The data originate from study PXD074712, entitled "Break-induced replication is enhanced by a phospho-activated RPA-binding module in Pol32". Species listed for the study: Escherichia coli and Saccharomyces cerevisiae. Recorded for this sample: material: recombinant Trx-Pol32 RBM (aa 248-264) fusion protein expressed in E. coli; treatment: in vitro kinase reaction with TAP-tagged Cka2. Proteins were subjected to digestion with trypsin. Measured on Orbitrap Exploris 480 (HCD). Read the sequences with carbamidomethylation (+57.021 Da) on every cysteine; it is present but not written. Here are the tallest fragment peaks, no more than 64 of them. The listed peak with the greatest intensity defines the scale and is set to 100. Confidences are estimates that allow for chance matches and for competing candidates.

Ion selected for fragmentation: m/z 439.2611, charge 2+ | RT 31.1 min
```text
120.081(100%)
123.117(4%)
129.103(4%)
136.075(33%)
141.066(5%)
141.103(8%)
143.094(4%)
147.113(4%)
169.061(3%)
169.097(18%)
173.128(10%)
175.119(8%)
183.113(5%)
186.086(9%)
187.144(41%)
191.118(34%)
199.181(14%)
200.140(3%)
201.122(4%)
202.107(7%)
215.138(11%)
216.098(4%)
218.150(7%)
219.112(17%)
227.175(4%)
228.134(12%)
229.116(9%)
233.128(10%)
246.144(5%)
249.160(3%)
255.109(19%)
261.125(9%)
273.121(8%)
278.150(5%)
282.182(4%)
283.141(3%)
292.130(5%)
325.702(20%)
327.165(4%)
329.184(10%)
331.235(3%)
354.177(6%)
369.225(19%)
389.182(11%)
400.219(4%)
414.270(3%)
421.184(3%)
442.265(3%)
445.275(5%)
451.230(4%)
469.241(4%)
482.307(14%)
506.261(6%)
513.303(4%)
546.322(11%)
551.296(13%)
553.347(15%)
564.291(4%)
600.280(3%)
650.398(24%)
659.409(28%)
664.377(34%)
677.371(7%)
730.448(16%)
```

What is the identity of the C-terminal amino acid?
It is lysine (K).

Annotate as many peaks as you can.
120.08 [imm(F)] | 129.10 [y1-H2O] | 147.11 [y1] | 191.12 [a2] | 200.14 [y2-H2O] | 201.12 [y2-NH3] | 218.15 [y2] | 219.11 [b2] | 329.18 [LTN internal] | 331.24 [y3] | 400.22 [ALTN internal] | 442.27 [LTNI internal] | 445.28 [y4] | 546.32 [y5] | 659.41 [y6] | 730.45 [y7]

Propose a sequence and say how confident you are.
FALTNIAK [firm, 99%]

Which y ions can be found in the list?
y1, y2, y3, y4, y5, y6 and y7.

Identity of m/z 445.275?
For m/z 445.275, the assignment is y4: the last 4 residues (NIAK), charge 1+.